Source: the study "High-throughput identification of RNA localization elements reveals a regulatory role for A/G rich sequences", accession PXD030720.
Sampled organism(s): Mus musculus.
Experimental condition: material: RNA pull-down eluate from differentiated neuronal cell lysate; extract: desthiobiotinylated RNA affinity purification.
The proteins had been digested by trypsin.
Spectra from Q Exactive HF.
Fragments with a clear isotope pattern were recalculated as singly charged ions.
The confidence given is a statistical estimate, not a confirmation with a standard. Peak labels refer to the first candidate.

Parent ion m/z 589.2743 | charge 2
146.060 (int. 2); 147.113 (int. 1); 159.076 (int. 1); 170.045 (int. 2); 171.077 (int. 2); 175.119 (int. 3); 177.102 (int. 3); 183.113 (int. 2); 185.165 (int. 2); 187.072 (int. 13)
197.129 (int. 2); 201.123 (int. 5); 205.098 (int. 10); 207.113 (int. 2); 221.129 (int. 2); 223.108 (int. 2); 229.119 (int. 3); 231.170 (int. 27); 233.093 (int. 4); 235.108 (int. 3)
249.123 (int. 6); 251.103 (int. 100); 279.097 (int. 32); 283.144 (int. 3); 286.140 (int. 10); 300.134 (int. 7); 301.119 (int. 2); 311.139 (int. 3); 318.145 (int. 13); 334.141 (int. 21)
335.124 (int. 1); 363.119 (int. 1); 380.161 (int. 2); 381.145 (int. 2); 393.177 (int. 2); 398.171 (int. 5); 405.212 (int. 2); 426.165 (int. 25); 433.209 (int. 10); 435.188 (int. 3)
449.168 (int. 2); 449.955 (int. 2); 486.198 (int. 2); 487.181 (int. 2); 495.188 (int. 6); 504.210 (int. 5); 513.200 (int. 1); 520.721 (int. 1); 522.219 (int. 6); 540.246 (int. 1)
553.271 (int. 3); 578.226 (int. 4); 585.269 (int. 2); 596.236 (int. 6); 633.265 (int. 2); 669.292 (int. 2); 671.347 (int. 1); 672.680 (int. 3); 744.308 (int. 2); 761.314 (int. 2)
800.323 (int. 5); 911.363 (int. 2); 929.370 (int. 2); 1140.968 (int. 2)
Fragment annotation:
m/z 231.170: y2
m/z 279.097: b2
m/z 426.165: b3
m/z 513.200: b4
m/z 761.314: b6
m/z 495.188: b4-H2O
m/z 596.236: b5-H2O
m/z 800.323: b7-H2O
m/z 929.370: b8-H2O
m/z 251.103: a2
m/z 398.171: a3
m/z 159.076: int GE-CO
m/z 177.102: int FG-CO
m/z 187.072: int GE
m/z 201.123: int EV-CO
m/z 205.098: int FG
m/z 207.113: int FS-CO
m/z 221.129: int TF-CO
m/z 229.119: int EV
m/z 235.108: int FS
m/z 249.123: int TF
m/z 283.144: int YF-CO
m/z 286.140: int GEV
m/z 311.139: int YF
m/z 334.141: int FGE
m/z 393.177: int STFG
m/z 433.209: int FGEV
m/z 435.188: int TFGE
Possible sequences:
1. DYFSTFGEVL (confident)
Precursor error: +0.1 ppm
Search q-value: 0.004
From protein: TAR DNA-binding protein 43 (Tardbp, Q921F2)
Position in protein: 122-131
Organism: Mus musculus
Termini: one end was not made by the enzyme
Stretches of unproven order: D1-Y2, T5-F6, G7-E8, V9-L10